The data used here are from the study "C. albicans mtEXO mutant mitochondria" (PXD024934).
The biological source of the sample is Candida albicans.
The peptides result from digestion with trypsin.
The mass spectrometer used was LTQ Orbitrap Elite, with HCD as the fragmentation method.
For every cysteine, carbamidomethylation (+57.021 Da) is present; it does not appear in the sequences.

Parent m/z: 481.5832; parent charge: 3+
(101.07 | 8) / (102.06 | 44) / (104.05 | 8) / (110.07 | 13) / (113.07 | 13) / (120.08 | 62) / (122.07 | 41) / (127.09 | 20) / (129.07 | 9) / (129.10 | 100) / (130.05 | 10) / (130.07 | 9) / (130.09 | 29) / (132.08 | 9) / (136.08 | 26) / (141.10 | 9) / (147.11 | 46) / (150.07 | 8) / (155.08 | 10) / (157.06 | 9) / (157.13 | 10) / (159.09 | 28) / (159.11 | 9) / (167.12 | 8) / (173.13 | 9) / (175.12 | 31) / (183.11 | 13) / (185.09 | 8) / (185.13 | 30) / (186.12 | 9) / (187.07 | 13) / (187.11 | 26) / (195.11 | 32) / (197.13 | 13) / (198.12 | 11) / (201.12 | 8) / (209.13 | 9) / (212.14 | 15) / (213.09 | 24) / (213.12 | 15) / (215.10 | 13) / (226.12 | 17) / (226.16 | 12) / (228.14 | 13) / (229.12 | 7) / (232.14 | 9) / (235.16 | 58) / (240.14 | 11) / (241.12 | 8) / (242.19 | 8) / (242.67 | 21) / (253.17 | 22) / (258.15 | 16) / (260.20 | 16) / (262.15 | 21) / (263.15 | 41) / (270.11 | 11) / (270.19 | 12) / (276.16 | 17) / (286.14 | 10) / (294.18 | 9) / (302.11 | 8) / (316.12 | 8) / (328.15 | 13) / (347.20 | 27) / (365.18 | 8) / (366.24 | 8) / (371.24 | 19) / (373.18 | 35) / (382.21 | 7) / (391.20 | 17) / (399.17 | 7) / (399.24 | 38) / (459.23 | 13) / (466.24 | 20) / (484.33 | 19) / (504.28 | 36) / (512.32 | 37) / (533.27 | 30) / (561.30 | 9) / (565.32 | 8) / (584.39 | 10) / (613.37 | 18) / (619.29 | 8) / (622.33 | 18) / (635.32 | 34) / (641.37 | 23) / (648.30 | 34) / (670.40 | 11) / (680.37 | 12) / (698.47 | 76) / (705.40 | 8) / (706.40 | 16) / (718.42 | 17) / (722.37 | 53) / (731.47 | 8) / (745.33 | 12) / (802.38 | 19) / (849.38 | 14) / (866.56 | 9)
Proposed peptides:
#1 LRELEGPDWAEK	0.99
Precursor mass error: +5.3 ppm
Backbone bonds with an ion: 10 of 11
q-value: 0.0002
Source protein: Uncharacterized protein (CAALFM_C202310WA, A0A1D8PGJ9)
Residues: 164-175
Protein's organism: Candida albicans
Peaks accounted for:
- 102.06: imm E
- 127.09: b2-NH3^2+
- 129.10: y1-H2O
- 130.07: y2-NH3^2+
- 130.09: y1-NH3
- 147.11: y1
- 159.09: imm W
- 253.17: b2-NH3
- 258.15: y2-H2O
- 270.11: int. GPD
- 270.19: b2
- 276.16: y2
- 347.20: y3
- 371.24: a3
- 373.18: y6^2+
- 382.21: b3-NH3
- 399.17: int. PDW
- 399.24: b3
- 484.33: a4
- 512.32: b4
- 533.27: y4
- 613.37: a5
- 641.37: b5
- 648.30: y5
- 680.37: b6-H2O
- 802.38: y7